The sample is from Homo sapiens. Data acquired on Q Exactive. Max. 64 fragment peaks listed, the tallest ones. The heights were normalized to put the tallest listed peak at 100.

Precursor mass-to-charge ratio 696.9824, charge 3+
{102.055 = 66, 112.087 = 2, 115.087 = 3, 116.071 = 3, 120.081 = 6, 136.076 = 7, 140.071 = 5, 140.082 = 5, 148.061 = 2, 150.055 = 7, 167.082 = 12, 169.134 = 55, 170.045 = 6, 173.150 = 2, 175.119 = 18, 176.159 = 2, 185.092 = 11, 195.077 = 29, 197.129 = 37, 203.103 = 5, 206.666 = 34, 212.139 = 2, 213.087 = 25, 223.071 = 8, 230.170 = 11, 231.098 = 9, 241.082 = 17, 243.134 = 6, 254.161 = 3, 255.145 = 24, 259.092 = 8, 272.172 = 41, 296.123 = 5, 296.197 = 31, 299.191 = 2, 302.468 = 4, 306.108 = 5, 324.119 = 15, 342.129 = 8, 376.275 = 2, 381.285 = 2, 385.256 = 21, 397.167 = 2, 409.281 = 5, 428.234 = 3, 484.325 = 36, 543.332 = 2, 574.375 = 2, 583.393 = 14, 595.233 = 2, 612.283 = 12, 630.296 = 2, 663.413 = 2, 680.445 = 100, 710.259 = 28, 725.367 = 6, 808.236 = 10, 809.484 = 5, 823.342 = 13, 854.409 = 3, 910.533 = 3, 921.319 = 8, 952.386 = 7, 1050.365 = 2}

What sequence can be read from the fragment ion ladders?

Precursor record: m/z 696.9824 | charge 3+ | neutral mass 2087.925 Da.

The y series is read from the C-terminus and starts from water plus a proton (19.018):
y1 175.119: +156.101 = R
y2 272.172: +97.053 = P
y3 385.256: +113.084 = L/I
y4 484.325: +99.069 = V
y5 583.393: +99.068 = V
y6 680.445: +97.052 = P
y7 809.484: +129.039 = E
y8 910.533: +101.049 = T
What remains between the final y ion and the whole peptide (MH+)? 1178.40 = an unresolved gap

b ions, from the N-terminus, starting at a proton (1.007):
b1 397.167: +396.160 = S(+79.97) with the terminal +229.16
b? 808.236: +411.069 = an unresolved gap
b? 921.319: +113.083 = L/I
b? 1050.365: +129.046 = E

Between the cleavages of b 1050.365 and y 910.533, by the precursor mass: 129.04 = E

Combined: [TMT6plex]-S[Phospho][gap 411.069]LEETEPVVLPR. These steps give only the mass of each gap. L = Leu or Ile.

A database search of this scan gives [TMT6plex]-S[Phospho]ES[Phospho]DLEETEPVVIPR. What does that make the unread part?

ES[Phospho]D accounts for the 411.069 gap (calc. 411.068).
Peptide mass: 2087.927 Da (calculated).

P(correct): 99%
Peak assignments: y_1 (175.119); y_2 (272.172); y_3 (385.256); y_4 (484.325); y_5 (583.393); y_6 (680.445); y_7 (809.484); y_8 (910.533); b_1 (397.167); b_4 (808.236); b_5 (921.319); b_6 (1050.365); y_2-H2O (254.161); y_2-NH3 (255.145); y_6-NH3 (663.413); b_2-H3PO4 (428.234); b_3-H3PO4 (595.233); b_4-H3PO4 (710.259); b_5-H3PO4 (823.342); b_6-H3PO4 (952.386); internal PV-CO (169.134); internal PV (197.129); internal ET-CO (203.103); internal ET-H2O (213.087); internal ET (231.098); internal EE-H2O (241.082); internal LE (243.134); internal EE (259.092); internal PVV (296.197); internal PVVI (409.281); imm(E) (102.055); imm(R-NH3) (112.087); cleaved tag (230.170)